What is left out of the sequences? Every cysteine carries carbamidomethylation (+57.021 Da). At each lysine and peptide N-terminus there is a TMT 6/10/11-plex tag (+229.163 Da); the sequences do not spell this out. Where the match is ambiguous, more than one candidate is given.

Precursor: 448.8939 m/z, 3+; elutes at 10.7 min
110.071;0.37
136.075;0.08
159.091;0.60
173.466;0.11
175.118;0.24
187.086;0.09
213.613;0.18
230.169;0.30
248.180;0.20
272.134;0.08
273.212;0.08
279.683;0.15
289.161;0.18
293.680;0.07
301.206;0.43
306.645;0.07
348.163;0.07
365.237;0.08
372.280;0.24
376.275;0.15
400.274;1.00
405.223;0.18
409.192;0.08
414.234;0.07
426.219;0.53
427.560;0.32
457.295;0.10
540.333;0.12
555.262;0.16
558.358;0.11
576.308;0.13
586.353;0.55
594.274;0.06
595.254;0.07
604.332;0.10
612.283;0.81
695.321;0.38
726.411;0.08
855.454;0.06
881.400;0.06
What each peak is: b(2) at 400.27, y(5) at 612.28, imm. W at 159.09, b(3) at 586.35, y(3) at 426.22, b(1) at 301.21, y(6)-CH4SO at 695.32, imm. H at 110.07, prec-CH4SO+++ at 427.56, whole tag at 230.17, y(1) at 175.12, a(2) at 372.28, y(2) at 289.16, y(3)++ at 213.61, y(4) at 555.26, a(3) at 558.36, b(5)-CH4SO at 726.41, a(1) at 273.21, y(3)-NH3 at 409.19, y(2)-NH3 at 272.13, y(5)++ at 306.65, y(5)-NH3 at 595.25, y(7)-CH4SO at 881.40, b(6)-CH4SO at 855.45, y(5)-H2O at 594.27
Candidate peptides:
  AVWM[Oxidation]GEHNR (99%)
Modifications: oxidation on M4
Calculated monoisotopic mass: 1343.6607 Da
Precursor mass error: -0.6 ppm
Cleavages seen: 8 of 8
Source protein: Coronin (CTHT_0070970, G0SFI7)
Protein's organism: Chaetomium thermophilum
Residues the ladder does not order: none

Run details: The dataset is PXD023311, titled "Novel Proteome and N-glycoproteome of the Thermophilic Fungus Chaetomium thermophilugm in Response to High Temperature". The sample derives from Thermochaetoides thermophila. Mycelium ground in liquid nitrogen, phenol extraction, trypsin digestion, TMT-10plex labelling, high-pH reversed-phase fractionation; HILIC glycopeptide enrichment with PNGase F deglycosylation; nanoLC-MS/MS data-dependent acquisition on Orbitrap. Experimental condition: strain: CGMCC 3.17990; material: mycelium; medium: CCM medium; time: 3 days growth; temperature: 30, 50 and 55 °C mixed in one TMT set; fraction: 11. The digestion used trypsin. Run on Q Exactive Plus, fragmented with HCD.